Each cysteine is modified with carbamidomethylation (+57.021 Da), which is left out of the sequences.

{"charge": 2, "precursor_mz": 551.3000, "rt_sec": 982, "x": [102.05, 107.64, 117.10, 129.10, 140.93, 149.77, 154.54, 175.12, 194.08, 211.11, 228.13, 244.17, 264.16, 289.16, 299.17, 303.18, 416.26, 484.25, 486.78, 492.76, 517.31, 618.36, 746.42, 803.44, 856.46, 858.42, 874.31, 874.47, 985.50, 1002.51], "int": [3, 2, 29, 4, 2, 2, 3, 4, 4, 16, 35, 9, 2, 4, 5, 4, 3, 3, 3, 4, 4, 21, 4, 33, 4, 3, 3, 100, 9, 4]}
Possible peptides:
1. VQAGQTTIQR, 0.90
Molecular formula: C45H80N16O16
Theoretical neutral mass: 1100.5938 Da
Share of listed intensity explained: 76%
Bond coverage: 8 of 9
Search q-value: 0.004
Measured neutral mass: 1100.585 Da
Residues whose order the peaks leave open: V1-Q2
Peak assignments:
- y1, 175.12
- b2-NH3, 211.11
- b2, 228.13
- b3, 299.17
- y2, 303.18
- y3, 416.26
- b5, 484.25
- y9-H2O++, 492.76
- y4, 517.31
- y5, 618.36
- y6, 746.42
- y7, 803.44
- y8-H2O, 856.46
- y8, 874.47
- y9-NH3, 985.50

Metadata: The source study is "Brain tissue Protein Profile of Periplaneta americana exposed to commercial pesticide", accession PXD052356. Sampled organism(s): Periplaneta americana. Experimental condition: material: brain tissue; treatment: commercial pesticide (Laxman Rekha). Proteolysis: trypsin. Fragmentation was carried out by HCD, with Q Exactive as the instrument.